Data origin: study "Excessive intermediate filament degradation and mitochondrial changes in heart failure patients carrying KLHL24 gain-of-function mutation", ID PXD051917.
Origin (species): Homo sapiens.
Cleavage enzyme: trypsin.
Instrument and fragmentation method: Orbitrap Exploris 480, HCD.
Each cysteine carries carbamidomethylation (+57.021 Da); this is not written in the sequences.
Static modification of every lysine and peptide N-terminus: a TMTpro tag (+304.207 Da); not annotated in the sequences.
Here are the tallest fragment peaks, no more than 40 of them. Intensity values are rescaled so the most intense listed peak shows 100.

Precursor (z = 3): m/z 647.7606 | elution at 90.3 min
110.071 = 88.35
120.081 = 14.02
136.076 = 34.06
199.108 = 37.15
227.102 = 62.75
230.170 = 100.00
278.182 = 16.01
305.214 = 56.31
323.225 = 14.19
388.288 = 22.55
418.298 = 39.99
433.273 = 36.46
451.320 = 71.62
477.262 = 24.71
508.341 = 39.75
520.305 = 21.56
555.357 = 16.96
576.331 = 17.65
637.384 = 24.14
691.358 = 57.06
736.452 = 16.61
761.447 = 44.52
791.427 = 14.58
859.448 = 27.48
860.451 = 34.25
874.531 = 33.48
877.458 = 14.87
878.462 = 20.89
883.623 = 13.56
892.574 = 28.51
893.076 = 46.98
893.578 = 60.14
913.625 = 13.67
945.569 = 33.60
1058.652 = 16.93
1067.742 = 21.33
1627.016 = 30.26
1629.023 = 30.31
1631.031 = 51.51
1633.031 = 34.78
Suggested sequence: QSQLLALKK [very high]
PTMs: only the fixed ones; Calculated mass: 1940.2604 Da; Cleavages seen: 7 of 8; Order taken from the database: Q3-L4
Ions assigned:
305.214 cleaved tag
433.273 b(1)
451.320 y(1)
520.305 b(2)
761.447 b(4)
874.531 b(5)
883.623 y(2)
945.569 b(6)
1058.652 b(7)
1067.742 y(4)
Probably co-isolated: GDVDVSVPEVEGK (3+), giving b(2) 477.262, y(2) 508.341, b(3) 576.331, y(3) 637.384, b(4) 691.358, y(4) 736.452, b(6) 877.458